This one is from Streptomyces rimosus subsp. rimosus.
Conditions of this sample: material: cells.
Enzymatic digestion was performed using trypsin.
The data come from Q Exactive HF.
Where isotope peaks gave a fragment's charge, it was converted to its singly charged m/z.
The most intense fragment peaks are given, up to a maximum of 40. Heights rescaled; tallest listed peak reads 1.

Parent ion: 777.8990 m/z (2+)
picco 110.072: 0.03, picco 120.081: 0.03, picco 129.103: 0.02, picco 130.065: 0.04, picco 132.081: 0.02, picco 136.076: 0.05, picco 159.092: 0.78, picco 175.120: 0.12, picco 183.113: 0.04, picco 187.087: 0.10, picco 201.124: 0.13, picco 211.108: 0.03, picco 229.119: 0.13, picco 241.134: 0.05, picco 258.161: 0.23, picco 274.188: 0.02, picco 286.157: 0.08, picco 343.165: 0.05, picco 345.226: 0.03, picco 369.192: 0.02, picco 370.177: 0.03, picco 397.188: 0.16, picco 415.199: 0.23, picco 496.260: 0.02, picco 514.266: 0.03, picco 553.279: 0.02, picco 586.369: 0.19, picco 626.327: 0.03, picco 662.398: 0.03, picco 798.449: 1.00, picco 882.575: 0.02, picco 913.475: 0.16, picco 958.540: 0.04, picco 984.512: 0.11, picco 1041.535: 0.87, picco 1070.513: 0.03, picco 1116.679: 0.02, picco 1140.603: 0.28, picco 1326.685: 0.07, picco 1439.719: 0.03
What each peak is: y1+ at 175.120, y2+ at 274.188, y3+ at 345.226, y5+ at 586.369, y7+ at 798.449, y8+ at 913.475, y9+ at 984.512, y10+ at 1041.535, y11+ at 1140.603, y12+ at 1326.685, b2+ at 229.119, b3+ at 415.199, b4+ at 514.266, b2-H2O+ at 211.108, b3-H2O+ at 397.188, b4-H2O+ at 496.260, b5-H2O+ at 553.279, a2+ at 201.124, internal-VW-CO at 258.161, internal-VW at 286.157, internal-VGAD at 343.165, imm. W at 159.092
Assignment: EVWVGADPDQLAVR [near certain]
Error: -0.2 ppm | Backbone bonds with an ion: 10 of 13 | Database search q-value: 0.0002 | Protein match: Peptide chain release factor 1 (SRIMR7_36285, A0ABY3ZBE1) | Protein positions: 308-321 | Taxon: Streptomyces rimosus | Order not shown by the fragments: E1-V2, P8-D9, Q10-L11